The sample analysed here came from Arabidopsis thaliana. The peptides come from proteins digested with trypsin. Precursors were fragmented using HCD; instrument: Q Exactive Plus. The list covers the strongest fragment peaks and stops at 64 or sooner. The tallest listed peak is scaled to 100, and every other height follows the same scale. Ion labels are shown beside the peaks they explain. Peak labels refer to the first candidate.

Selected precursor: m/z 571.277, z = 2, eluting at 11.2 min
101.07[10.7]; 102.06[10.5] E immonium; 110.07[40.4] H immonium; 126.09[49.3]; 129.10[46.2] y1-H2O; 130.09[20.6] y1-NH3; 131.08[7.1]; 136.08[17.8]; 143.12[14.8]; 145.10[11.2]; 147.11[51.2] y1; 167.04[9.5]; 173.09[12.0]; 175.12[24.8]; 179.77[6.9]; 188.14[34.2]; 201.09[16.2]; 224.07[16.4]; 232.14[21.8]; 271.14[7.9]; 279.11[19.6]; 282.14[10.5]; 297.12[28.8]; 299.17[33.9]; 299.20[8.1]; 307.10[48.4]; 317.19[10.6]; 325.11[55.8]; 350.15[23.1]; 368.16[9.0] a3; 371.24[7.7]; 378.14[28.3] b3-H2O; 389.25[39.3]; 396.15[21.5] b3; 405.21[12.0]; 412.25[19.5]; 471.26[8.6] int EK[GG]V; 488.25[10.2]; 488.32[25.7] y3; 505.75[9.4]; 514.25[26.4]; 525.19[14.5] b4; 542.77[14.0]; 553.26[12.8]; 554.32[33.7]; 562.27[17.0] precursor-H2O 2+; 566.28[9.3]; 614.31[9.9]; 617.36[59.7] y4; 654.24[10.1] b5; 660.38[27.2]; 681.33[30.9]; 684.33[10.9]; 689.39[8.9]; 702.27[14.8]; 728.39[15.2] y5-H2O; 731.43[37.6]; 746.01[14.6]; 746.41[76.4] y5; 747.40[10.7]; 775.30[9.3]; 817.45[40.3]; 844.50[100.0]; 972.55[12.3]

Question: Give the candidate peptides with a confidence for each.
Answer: HEEEEK[GG]VK, probability 0.90 or HEEEEVK[GG]K, probability 0.05
The peaks leave doubt about the order of one residue pair.

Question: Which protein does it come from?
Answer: Sulfate transporter 1.2 (SULTR1;2, Q9MAX3), residues 558 to 565 (other genes whose proteins hold it: 4).

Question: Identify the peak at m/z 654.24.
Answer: Identity of m/z 654.24: b5 - the first 5 residues (HEEEE), charge 1+.